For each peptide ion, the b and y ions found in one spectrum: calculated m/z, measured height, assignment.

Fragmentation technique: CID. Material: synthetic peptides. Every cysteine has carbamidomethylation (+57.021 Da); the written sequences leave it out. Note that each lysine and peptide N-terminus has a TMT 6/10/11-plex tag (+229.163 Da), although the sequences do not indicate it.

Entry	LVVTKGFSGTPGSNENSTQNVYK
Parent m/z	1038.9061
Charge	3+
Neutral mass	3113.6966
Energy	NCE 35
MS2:
(343.2543,12) b1
(376.2757,20) y1
(442.3227,18) b2
(491.2820,2) y6++
(500.3520,15) b5++
(528.8627,10) b6++
(534.7980,1) y7++
(539.3391,61) y2
(541.3911,20) b3
(602.3969,15) b7++
(638.4075,17) y3
(642.4388,6) b4
(645.9129,17) b8++
(674.4236,20) b9++
(713.3622,3) y10++
(724.9475,60) b10++
(752.4504,34) y4
(773.4739,1) b11++
(801.9846,10) b12++
(833.9153,100) y13++
(845.5006,17) b13++
(880.5090,20) y5
(884.4391,6) y14++
(902.5221,29) b14++
(912.9499,6) y15++
(967.0434,45) b15++
(981.5566,23) y6
(999.6967,16) b5
(1024.0648,29) b16++
(1056.7181,6) b6
(1058.5109,5) y18++
(1067.5808,23) b17++
(1068.5887,31) y7
(1118.1047,9) b18++
(1182.1340,8) b19++
(1182.6316,46) y8
(1203.7865,15) b7
(1237.1398,13) y19++
(1239.1555,10) b20++
(1287.6637,21) y20++
(1288.6897,72) b21++
(1290.8186,16) b8
(1311.6742,11) y9
(1337.1979,26) y21++
(1347.8401,13) b9
(1370.2213,24) b22++
(1386.7321,31) y22++
(1425.7172,11) y10
(1448.8877,75) b10
(1512.7491,5) y11
(1569.7706,6) y12
(1602.9619,3) b12
(1666.8234,52) y13
(1689.9940,3) b13
(1767.8711,3) y14
(1804.0369,2) b14
(1824.8926,6) y15
(1911.9246,3) y16
(1933.0795,3) b15

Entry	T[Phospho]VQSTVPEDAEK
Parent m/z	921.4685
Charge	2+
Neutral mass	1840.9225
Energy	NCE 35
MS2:
(376.2757,36) y1
(411.1842,19) b1
(459.2425,2) y6++
(505.3183,15) y2
(508.7767,3) y7++
(510.2526,4) b2
(559.3005,2) y8++
(576.3555,100) y3
(602.8166,2) y9++
(638.3112,30) b3
(691.3824,35) y4
(725.3433,2) b4
(820.4250,5) y5
(925.4594,3) b6
(1016.5461,29) y7
(1117.5939,22) y8
(1151.5547,9) b8
(1204.6259,33) y9
(1266.5817,30) b9
(1332.6844,8) y10
(1337.6188,4) b10
(1431.7528,19) y11
(1466.6614,5) b11

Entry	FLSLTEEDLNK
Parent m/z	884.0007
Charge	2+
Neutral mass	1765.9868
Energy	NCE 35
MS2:
(376.2757,21) y1
(377.2386,32) b1
(490.3227,40) b2
(577.3547,32) b3
(603.4027,100) y3
(690.4388,26) b4
(718.4297,24) y4
(791.4865,23) b5
(847.4723,29) y5
(920.5291,21) b6
(976.5148,25) y6
(1049.5717,23) b7
(1077.5625,48) y7
(1164.5986,90) b8
(1190.6466,19) y8
(1277.6826,59) b9
(1390.7627,28) y10
(1391.7256,29) b10

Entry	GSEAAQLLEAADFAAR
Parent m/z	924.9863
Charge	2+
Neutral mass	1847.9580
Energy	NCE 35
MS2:
(287.1917,3) b1
(317.1932,2) y3
(374.2237,8) b2
(464.2616,100) y4
(503.2663,39) b3
(574.3034,33) b4
(579.2885,10) y5
(645.3405,28) b5
(650.3256,10) y6
(721.3628,49) y7
(773.3991,66) b6
(850.4053,28) y8
(886.4832,53) b7
(963.4894,31) y9
(999.5672,39) b8
(1076.5735,28) y10
(1128.6099,48) b9
(1199.6470,20) b10
(1204.6321,20) y11
(1270.6841,14) b11
(1275.6692,26) y12
(1346.7063,35) y13
(1385.7109,90) b12
(1475.7489,7) y14
(1532.7794,6) b13
(1562.7809,7) y15
(1603.8165,7) b14
(1674.8536,11) b15

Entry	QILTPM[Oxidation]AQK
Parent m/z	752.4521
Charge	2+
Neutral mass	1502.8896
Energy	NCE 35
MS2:
(358.2288,39) b1
(376.2757,33) y1
(410.2334,2) y5++
(460.7573,2) y6++
(471.3128,44) b2
(504.3343,14) y2
(517.2993,1) y7++
(575.3714,10) y3
(584.3969,55) b3
(685.4446,100) b4
(722.4068,47) y4
(782.4974,2) b5
(819.4596,63) y5
(920.5073,34) y6
(929.5328,5) b6
(1000.5699,4) b7
(1033.5913,30) y7
(1128.6284,16) b8
(1146.6754,20) y8

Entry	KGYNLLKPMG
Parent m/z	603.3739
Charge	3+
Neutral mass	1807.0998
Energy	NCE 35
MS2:
(294.2177,4) b1++
(304.1326,15) y3
(322.7284,2) b2++
(404.2601,11) b3++
(461.2816,52) b4++
(517.8236,50) b5++
(574.3656,57) b6++
(582.8361,13) y8++
(587.4281,7) b1
(644.4496,4) b2
(661.3904,33) y4
(752.9946,100) b7++
(774.4745,19) y5
(887.5586,6) y6
(921.5558,2) b4
(1001.6015,6) y7
(1034.6399,4) b5
(1147.7240,6) b6
(1164.6648,6) y8
(1221.6863,2) y9

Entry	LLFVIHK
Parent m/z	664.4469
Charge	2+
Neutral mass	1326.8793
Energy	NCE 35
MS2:
(343.2543,57) b1
(363.2472,2) y4++
(376.2757,69) y1
(456.3383,66) b2
(493.3234,8) y6++
(513.3347,100) y2
(603.4067,88) b3
(626.4187,82) y3
(702.4752,99) b4
(725.4871,58) y4
(815.5592,86) b5
(872.5555,77) y5
(952.6182,31) b6
(985.6396,58) y6

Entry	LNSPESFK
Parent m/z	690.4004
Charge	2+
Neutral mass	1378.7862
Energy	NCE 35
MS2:
(343.2543,32) b1
(376.2757,27) y1
(418.7394,2) y5++
(457.2972,40) b2
(523.3442,16) y2
(544.3292,53) b3
(610.3762,54) y3
(641.3820,1) b4
(739.4188,6) y4
(770.4246,38) b5
(836.4716,100) y5
(857.4566,13) b6
(923.5035,38) y6
(1004.5250,16) b7
(1037.5465,73) y7